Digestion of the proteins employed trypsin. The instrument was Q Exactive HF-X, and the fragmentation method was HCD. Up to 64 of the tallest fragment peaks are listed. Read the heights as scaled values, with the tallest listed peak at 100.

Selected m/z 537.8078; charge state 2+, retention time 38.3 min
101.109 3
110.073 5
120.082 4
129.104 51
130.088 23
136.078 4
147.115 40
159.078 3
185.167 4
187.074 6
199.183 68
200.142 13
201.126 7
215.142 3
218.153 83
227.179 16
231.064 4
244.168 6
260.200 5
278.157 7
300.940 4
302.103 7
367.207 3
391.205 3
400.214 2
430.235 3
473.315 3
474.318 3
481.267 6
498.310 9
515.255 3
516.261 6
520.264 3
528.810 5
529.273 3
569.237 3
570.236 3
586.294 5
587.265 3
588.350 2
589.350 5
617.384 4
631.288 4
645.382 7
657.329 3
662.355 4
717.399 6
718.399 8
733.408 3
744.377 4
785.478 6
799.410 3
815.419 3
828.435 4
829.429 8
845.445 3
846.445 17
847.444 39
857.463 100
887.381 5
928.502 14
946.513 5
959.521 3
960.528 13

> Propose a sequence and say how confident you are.
LLDRFPDAK, firm, 99%

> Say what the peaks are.
b7 857.463; y2 218.153; a2 199.183; y1-H2O 129.104; y1 147.115; y1-NH3 130.088; b2 227.179; b8 928.502; y2-H2O 200.142; b4 498.310; y2-NH3 201.126; b5 645.382; y8++ 481.267; internal DA 187.074; internal DRFP 516.261; immonium F 120.082; a5 617.384; internal DA-CO 159.078; y4 430.235; y6 733.408; y6++ 367.207; immonium K 101.109

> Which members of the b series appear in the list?
b2, b4, b5, b7 and b8.

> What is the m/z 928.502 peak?
You are looking at b8 at m/z 928.502, which corresponds to the first 8 residues (LLDRFPDA), charge 1+.

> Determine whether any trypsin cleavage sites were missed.
1, after R4.

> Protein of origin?
D-alanine--D-alanyl carrier protein ligase (dltA, A0AB35FYS0, Leuconostoc gelidum), residues 283 to 291 (not unique: other genes encoding it, 1).